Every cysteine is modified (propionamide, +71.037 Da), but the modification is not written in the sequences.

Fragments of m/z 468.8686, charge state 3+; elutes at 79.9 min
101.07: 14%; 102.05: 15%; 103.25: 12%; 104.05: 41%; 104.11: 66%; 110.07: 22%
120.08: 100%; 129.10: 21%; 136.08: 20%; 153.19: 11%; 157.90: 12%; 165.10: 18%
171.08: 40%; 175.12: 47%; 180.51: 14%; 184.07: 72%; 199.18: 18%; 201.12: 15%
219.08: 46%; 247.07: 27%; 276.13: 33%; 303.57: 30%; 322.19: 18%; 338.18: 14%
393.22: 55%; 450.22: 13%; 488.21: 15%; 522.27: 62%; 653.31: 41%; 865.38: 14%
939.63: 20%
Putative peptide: DMFQETMEAFR
P(correct): 99%
Could also be: nothing close
Calculated monoisotopic mass: 1403.5850 Da | Precursor error: -0.7 ppm | Bonds covered: 6 of 10
Ions assigned:
Imm-Q 101.07
Imm-E 102.05
Imm-M 104.05
Imm-F 120.08
y1 175.12
a2 219.08
b2 247.07
internal FQ 276.13
y2 322.19
y3 393.22
y4 522.27
y5 653.31

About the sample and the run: Sample from Bos taurus. Experimental condition: strain: German Holstein; material: kidney cortex and medulla; medium: total mixed ration, 15% crude protein. Digestion enzyme: trypsin. Instrument: Q Exactive HF.